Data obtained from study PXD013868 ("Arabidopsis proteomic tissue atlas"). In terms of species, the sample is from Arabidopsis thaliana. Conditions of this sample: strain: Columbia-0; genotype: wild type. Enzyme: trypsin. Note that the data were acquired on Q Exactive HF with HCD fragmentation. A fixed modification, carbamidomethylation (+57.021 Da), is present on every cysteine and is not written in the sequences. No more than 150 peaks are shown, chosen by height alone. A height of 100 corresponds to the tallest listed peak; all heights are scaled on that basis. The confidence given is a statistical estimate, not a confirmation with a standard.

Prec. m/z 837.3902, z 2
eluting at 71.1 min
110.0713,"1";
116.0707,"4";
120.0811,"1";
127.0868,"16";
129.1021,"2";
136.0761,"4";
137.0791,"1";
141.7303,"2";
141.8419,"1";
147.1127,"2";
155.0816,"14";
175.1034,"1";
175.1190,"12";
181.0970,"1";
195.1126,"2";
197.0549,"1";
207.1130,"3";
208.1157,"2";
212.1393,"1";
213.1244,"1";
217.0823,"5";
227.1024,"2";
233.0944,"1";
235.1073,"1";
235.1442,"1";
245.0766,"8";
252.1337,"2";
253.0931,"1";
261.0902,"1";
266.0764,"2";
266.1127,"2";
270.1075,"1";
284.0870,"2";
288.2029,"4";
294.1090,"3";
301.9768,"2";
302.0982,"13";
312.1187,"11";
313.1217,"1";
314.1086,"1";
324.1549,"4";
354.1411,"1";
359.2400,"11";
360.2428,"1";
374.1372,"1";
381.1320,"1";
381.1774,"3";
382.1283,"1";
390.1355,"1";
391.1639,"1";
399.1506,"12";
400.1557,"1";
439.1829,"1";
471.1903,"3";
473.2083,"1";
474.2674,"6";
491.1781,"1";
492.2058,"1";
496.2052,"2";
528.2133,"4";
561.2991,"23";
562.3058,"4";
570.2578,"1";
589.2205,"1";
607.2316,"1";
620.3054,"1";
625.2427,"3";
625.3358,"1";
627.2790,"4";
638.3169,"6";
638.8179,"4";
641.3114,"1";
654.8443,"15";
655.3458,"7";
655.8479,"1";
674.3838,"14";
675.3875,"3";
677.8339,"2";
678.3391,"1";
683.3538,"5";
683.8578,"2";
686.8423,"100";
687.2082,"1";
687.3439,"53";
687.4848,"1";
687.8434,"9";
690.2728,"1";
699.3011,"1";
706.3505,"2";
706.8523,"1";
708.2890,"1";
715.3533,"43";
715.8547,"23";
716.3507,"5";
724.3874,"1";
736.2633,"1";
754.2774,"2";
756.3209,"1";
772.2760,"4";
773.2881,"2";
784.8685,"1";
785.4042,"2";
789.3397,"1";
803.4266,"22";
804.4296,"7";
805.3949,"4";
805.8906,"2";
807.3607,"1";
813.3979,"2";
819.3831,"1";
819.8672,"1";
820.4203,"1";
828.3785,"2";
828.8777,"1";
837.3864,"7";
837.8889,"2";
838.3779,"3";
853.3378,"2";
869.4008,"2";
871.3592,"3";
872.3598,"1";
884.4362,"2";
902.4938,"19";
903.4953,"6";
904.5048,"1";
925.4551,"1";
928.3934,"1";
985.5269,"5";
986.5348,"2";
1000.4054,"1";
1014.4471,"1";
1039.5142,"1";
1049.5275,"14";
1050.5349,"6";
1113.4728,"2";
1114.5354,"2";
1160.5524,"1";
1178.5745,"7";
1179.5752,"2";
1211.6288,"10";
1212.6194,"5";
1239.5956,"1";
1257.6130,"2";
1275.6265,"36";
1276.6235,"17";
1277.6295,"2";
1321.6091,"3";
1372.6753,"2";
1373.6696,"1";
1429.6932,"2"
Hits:
  DEGPPEM(ox)VEISDAIR | 99%
Chemical formula: C69H112N18O28S | Calculated monoisotopic mass: 1672.7614 Da | Matched intensity: 85% | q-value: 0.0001 | Residues the ladder does not order: D1-E2
Fragment annotation: y12^2+ at 686.8423 | y12^2+ isotope at 687.3439 | y13^2+ at 715.3533 | y11 at 1275.6265 | y5 at 561.2991 | y13^2+ isotope at 715.8547 | y7 at 803.4266 | y8 at 902.4938 | y11 isotope at 1276.6235 | internal-GP-CO at 127.0868 | y12-CH4SO^2+ at 654.8443 | y6 at 674.3838 | y9 at 1049.5275 | internal-GP at 155.0816 | b3 at 302.0982 | b4 at 399.1506 | y1 at 175.1190 | y3 at 359.2400 | y11-CH4SO at 1211.6288 | y12^2+ 2nd isotope at 687.8434 | b2 at 245.0766 | y10 at 1178.5745 | prec^2+ at 837.3864 | y12-CH4SO^2+ isotope at 655.3458 | y7 isotope at 804.4296 | y11^2+ at 638.3169 | y8 isotope at 903.4953 | y9 isotope at 1050.5349 | y4 at 474.2674 | a2 at 217.0823 | y9-CH4SO at 985.5269 | y13^2+ 2nd isotope at 716.3507 | y13-CH4SO^2+ at 683.3538 | internal-PPE at 324.1549 | b7 at 772.2760 | y2 at 288.2029 | y5 isotope at 562.3058 | y11^2+ isotope at 638.8179 | internal-PPEM(ox) at 471.1903 | y6 isotope at 675.3875 | internal-EGPP at 381.1774 | b6 at 625.2427 | y13-H2O^2+ at 706.3505 | prec-H2O^2+ at 828.3785 | y13-CH4SO^2+ isotope at 683.8578 | y10 isotope at 1179.5752 | prec^2+ isotope at 837.8889 | y12-H2O^2+ at 677.8339 | internal-PP at 195.1126 | y12 at 1372.6753 | internal-PE at 227.1024 | b3-H2O at 284.0870 | b5 at 496.2052 | y11-H2O at 1257.6130 | internal-GPP at 252.1337 | y13 at 1429.6932 | y11 2nd isotope at 1277.6295 | b7-H2O at 754.2774 | y9-CH4SO isotope at 986.5348 | b10 at 1113.4728 | b8-H2O at 853.3378 | b6-H2O at 607.2316 | y12 isotope at 1373.6696 | y12-H2O^2+ isotope at 678.3391 | internal-PPEM(ox)V at 570.2578 | internal-PEM(ox) at 374.1372 | b4 isotope at 400.1557 | y3 isotope at 360.2428 | internal-PEM(ox)V at 473.2083 | prec-H2O^2+ isotope at 828.8777 | internal-PPEM(ox)VE at 699.3011 | y13-H2O^2+ isotope at 706.8523 | y10-H2O at 1160.5524 | y12-CH4SO^2+ 2nd isotope at 655.8479 | y8 2nd isotope at 904.5048